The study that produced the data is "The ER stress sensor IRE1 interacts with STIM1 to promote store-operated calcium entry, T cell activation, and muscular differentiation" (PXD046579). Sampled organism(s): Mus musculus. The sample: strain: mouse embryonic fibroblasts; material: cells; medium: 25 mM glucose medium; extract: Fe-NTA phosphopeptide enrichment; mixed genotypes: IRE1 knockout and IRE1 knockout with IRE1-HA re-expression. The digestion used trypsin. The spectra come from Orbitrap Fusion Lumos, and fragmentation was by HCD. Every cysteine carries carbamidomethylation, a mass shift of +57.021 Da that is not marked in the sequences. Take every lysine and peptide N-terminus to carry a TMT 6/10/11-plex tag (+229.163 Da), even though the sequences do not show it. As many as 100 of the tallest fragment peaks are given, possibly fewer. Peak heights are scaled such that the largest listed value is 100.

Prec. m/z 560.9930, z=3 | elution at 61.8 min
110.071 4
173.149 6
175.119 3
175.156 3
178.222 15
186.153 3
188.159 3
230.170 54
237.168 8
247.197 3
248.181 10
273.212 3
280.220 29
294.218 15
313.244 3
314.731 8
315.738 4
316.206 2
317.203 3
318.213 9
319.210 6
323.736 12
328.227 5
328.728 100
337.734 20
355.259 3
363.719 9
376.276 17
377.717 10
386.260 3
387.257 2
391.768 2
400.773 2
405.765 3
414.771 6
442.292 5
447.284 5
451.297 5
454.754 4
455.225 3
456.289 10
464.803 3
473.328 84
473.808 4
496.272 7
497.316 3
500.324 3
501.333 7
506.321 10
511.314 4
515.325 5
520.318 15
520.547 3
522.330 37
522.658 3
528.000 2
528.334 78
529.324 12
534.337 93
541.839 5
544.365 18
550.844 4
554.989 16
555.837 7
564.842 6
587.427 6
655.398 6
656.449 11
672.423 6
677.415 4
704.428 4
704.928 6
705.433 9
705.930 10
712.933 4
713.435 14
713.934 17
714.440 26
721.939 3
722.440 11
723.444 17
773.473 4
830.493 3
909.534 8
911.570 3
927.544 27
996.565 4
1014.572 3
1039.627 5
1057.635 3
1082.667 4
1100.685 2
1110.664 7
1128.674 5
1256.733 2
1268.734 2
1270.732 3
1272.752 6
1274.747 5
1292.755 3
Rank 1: KS[Phospho]PGTQAPK
Assignment confidence: 99%
Other contenders: n/a
Mods: phosphorylation on S2
Elemental formula: C63[13C]12H129N15[15N]3O22P
Mass error: -0.5 ppm
Matched intensity: 49%
Backbone bonds with an ion: 8 of 8
Protein: Nucleolar and coiled-body phosphoprotein 1 (Nolc1, E9Q5C9)
Position in protein: 311-319
Protein's organism: Mus musculus
Precursor neutral mass: 1679.957 Da
Order taken from the database: none
Fragment assignments: tag ion 230.170, y2(2+) 237.168, b1(2+) 294.218, b2-H3PO4(2+) 328.728, y1 376.276, b2(2+) 377.717, b4-H3PO4(2+) 405.765, b4(2+) 454.754, PGTQA internal 455.225, b5-H3PO4(2+) 456.289, y2 473.328, b5-H2O(2+) 496.272, b6-H3PO4(2+) 520.318, precursor-H3PO4(3+) 528.334, y3 544.365, precursor-H2O(3+) 554.989, b7-H3PO4(2+) 555.837, b1 587.427, y4-NH3 655.398, b2-H3PO4 656.449, y4 672.423, y5 773.473, y6 830.493, y7-H2O 909.534, b5-H3PO4 911.570, y7 927.544, y8-H3PO4 996.565, b6-H3PO4 1039.627, b7-H3PO4 1110.664